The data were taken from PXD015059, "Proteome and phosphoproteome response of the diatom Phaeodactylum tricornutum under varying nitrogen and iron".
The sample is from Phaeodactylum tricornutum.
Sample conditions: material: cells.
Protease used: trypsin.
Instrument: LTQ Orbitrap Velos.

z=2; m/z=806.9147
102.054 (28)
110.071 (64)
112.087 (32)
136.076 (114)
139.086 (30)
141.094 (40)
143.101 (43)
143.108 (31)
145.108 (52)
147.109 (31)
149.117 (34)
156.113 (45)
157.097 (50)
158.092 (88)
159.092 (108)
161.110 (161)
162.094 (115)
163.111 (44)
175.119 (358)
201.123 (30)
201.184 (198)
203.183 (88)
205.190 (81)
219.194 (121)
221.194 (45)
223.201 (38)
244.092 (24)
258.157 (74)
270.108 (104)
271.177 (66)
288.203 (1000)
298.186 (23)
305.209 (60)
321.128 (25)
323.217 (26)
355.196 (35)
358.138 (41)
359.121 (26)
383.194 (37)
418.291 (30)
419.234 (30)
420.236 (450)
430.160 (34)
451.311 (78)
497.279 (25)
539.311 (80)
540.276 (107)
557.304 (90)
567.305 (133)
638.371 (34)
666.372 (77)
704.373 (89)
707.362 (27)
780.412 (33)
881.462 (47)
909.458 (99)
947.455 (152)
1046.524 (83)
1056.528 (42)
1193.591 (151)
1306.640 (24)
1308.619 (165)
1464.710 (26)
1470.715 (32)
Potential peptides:
1) [iTRAQ8plex]-DFVGGEFPGDLR (prob. 0.99)
PTMs: an iTRAQ 8-plex tag on the N-terminus; Elemental formula: C66[13C]7H109N18[15N]O22; Matched intensity: 61%; Protein: Protein fucoxanthin chlorophyll a/c protein (Lhcf9, B7G955); Protein positions: 136-147; Organism: Phaeodactylum tricornutum; Measured neutral mass: 1611.815 Da; Stretches of unproven order: P8-D10
Fragment ions:
| m/z | ion |
|---|---|
| 102.054 | imm(E) |
| 112.087 | imm(R-NH3) |
| 157.097 | internal VG |
| 158.092 | y1-NH3 |
| 175.119 | y1 |
| 244.092 | internal GGE |
| 270.108 | internal PGD |
| 271.177 | y2-NH3 |
| 288.203 | y2 |
| 305.209 | intact tag |
| 383.194 | internal PGDL |
| 420.236 | b1 |
| 539.311 | a2 |
| 540.276 | y5-NH3 |
| 557.304 | y5 |
| 567.305 | b2 |
| 638.371 | a3 |
| 666.372 | b3 |
| 704.373 | y6 |
| 780.412 | b5 |
| 881.462 | a6 |
| 909.458 | b6 |
| 947.455 | y9 |
| 1046.524 | y10 |
| 1056.528 | b7 |
| 1193.591 | y11 |